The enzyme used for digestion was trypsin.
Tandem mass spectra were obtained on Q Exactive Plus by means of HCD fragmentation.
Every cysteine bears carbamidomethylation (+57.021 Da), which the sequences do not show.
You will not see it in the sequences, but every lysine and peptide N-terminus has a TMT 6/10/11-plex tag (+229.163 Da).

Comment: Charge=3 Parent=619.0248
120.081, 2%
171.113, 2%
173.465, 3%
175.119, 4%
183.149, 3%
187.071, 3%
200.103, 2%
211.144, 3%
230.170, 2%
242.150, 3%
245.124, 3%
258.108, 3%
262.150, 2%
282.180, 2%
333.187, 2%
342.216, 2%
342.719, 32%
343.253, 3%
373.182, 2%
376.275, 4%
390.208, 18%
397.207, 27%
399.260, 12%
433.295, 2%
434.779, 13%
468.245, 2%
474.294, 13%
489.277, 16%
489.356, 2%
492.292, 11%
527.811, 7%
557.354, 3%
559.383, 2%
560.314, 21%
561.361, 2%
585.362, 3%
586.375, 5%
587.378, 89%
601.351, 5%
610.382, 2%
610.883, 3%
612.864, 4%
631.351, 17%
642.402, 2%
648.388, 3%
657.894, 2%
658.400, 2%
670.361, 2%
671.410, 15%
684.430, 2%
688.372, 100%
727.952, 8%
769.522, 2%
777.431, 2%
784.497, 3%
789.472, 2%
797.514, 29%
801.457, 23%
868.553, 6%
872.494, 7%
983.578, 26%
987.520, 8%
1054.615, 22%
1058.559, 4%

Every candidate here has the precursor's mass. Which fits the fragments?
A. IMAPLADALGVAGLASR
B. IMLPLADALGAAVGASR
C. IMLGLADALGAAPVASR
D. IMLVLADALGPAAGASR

B: IMLPLADALGAAVGASR. Tally of matched b and y ions: 5 for A, 20 for B, 6 for C and 7 for D.

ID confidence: firm, 99%
Ions assigned:
171.113 int. LG
175.119 y1
183.149 int. LP-CO
187.071 int. AD
200.103 int. GAA
211.144 int. LP
230.170 intact tag
242.150 int. ALG
245.124 y2-NH3
258.108 int. ADA
262.150 y2
282.180 int. PLA
333.187 y3
343.253 b1
373.182 y4-NH3
390.208 y4
397.207 int. PLAD
468.245 int. PLADA
474.294 b2
489.277 y5
559.383 a3
560.314 y6
587.378 b3
631.351 y7
670.361 y8-H2O
684.430 b4
688.372 y8
769.522 a5
797.514 b5
801.457 y9
868.553 b6
872.494 y10
983.578 b7
987.520 y11
1054.615 b8
1058.559 y12